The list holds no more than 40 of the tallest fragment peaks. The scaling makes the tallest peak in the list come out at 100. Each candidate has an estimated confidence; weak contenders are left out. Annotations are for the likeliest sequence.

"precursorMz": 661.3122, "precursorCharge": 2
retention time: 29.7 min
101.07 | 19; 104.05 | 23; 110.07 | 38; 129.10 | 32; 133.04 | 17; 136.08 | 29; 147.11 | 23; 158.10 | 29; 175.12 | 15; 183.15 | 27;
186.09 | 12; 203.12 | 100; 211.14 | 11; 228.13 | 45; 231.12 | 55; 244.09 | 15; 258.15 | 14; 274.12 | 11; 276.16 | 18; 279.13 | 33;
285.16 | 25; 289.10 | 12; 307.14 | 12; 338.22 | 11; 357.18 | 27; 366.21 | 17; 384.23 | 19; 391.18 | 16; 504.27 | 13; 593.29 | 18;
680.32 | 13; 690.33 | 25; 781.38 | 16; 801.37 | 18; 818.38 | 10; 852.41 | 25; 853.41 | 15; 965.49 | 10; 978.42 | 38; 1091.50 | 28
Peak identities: 147.11 (y1), 276.16 (y2), 391.18 (y3), 504.27 (y4), 690.33 (y6), 818.38 (y7), 978.42 (y8), 1091.50 (y9), 231.12 (b2), 129.10 (y1-H2O), 258.15 (y2-H2O), 801.37 (y7-NH3), 203.12 (a2), 186.09 (internal QG), 274.12 (internal IC(+57.02)), 289.10 (internal C(+57.02)Q), 101.07 (immonium Q), 104.05 (immonium M), 133.04 (immonium C(cam))
Rank 1: MVIC(+57.02)QGEIDEK
P(correct): 99%
PTMs: carbamidomethylation on C4; Calculated mass: 1320.6054 Da; Error: +3.4 ppm; Intensity explained: 52%; Cleavages seen: 8 of 10; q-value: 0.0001; Order taken from the database: M1-V2, G6-E7

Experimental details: Digestion protease: trypsin. Tandem mass spectra were obtained by HCD.